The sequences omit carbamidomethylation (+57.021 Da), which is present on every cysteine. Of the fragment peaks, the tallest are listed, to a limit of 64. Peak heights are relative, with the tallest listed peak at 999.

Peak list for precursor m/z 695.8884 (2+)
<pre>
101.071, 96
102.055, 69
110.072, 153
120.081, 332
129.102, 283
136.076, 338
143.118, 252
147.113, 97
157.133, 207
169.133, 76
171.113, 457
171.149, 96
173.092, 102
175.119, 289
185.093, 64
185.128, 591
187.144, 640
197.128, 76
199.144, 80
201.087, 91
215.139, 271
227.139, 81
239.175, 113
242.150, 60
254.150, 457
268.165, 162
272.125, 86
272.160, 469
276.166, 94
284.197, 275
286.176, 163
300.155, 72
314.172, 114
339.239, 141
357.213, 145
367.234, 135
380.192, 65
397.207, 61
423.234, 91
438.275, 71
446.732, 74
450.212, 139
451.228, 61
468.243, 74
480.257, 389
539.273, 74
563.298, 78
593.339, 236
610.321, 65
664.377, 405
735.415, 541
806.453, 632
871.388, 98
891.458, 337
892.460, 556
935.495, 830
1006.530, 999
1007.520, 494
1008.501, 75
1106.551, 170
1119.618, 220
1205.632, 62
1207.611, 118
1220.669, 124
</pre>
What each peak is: y1 175.119 | y2 276.166 | y3 423.234 | y4 480.257 | y5 593.339 | y6 664.377 | y7 735.415 | y8 806.453 | y9 935.495 | y10 1006.530 | y11 1119.618 | y12 1220.669 | b2 171.113 | b3 272.160 | b3-H2O 254.150 | b4-H2O 367.234 | b5-H2O 438.275 | a2 143.118 | int LA-CO 157.133 | int AT 173.092 | int LA 185.128 | int TL-CO 187.144 | int TL-H2O 197.128 | int AE 201.087 | int TL 215.139 | int ALG 242.150 | int ATL-H2O 268.165 | int AEA 272.125 | int ATL 286.176 | int LAE 314.172 | int ATLA 357.213 | E immonium 102.055 | F immonium 120.081
Peptide: VATLAEAAALGFTR (prob. 0.99)
Mods: none | Mass error: +0.5 ppm | Backbone bonds with an ion: 12 of 13 | Protein's organism: Myxococcus xanthus | Precursor neutral mass: 1389.762 Da | Residues the ladder does not order: V1-A2

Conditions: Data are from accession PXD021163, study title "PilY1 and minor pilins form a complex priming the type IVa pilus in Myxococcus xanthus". Sample source (organism): Myxococcus xanthus DK 1622. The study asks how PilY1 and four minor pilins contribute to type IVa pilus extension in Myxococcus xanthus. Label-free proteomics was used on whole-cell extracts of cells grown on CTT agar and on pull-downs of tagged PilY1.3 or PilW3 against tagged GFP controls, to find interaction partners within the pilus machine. Experimental condition: strain: DK1622 derivative. The enzyme used for digestion was trypsin. Measured on Q Exactive.